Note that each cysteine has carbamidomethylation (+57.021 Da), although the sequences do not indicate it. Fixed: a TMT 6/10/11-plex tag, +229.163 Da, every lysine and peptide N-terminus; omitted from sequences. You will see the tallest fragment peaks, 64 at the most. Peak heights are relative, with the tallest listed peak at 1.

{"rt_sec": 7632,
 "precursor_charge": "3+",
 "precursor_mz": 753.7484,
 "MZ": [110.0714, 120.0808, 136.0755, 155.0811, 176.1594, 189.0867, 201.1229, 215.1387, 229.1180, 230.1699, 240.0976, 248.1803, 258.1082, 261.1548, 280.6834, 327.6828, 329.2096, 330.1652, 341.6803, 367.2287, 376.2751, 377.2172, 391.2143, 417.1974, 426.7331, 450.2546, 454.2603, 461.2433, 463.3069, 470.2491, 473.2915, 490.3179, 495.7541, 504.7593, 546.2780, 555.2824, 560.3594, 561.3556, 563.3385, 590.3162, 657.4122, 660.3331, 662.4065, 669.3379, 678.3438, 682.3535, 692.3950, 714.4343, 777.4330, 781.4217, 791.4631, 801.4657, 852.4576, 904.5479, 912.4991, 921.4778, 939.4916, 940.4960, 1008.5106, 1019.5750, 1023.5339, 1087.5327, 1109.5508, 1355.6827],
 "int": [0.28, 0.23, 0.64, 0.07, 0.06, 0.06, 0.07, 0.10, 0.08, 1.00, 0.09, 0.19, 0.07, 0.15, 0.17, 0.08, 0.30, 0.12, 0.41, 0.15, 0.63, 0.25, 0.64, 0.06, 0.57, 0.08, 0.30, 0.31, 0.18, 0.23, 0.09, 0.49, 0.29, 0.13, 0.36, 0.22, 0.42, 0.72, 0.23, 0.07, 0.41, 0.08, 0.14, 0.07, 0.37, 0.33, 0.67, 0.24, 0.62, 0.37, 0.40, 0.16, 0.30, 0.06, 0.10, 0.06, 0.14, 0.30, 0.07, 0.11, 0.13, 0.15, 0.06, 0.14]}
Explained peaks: 376.2751: y1 | 490.3179: y2 | 561.3556: y3 | 692.3950: y4 | 791.4631: y5 | 904.5479: y6 | 1019.5750: y7 | 367.2287: b1 | 454.2603: b2 | 682.3535: b4 | 341.6803: b4^2 | 781.4217: b5 | 391.2143: b5^2 | 852.4576: b6 | 426.7331: b6^2 | 939.4916: b7 | 470.2491: b7^2 | 1355.6827: b11 | 678.3438: b11^2 | 473.2915: y2-NH3 | 921.4778: b7-H2O | 461.2433: b7-H2O^2 | 1008.5106: b8-H2O | 504.7593: b8-H2O^2 | 1109.5508: b9-H2O | 555.2824: b9-H2O^2 | 669.3379: b11-H2O^2 | 189.0867: int ST | 201.1229: int LD-CO | 215.1387: int TL | 229.1180: int LD | 330.1652: int TLD | 417.1974: int STLD | 110.0714: imm(H) | 230.1699: intact tag
ID: HSPMVASSTLDIVMANK, 0.99
Formula: C92[13C]8H169N23[15N]2O29S2 | Share of listed intensity explained: 61% | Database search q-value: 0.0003 | Protein: Ribonucleoside-diphosphate reductase large subunit (Rrm1, P07742) | Residues: 112-128 | Species: Mus musculus | Residues whose order the peaks leave open: P3-M4, S8-L10

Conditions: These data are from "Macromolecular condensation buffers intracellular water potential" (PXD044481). Derived from Mus musculus. Conditions of this sample: material: primary lung fibroblasts; tmt channels: control, hypoosmotic, hyperosmotic, low temperature, high temperature (duplicates) mixed in one run. Digestion of the proteins employed trypsin. Acquired on Q Exactive with HCD.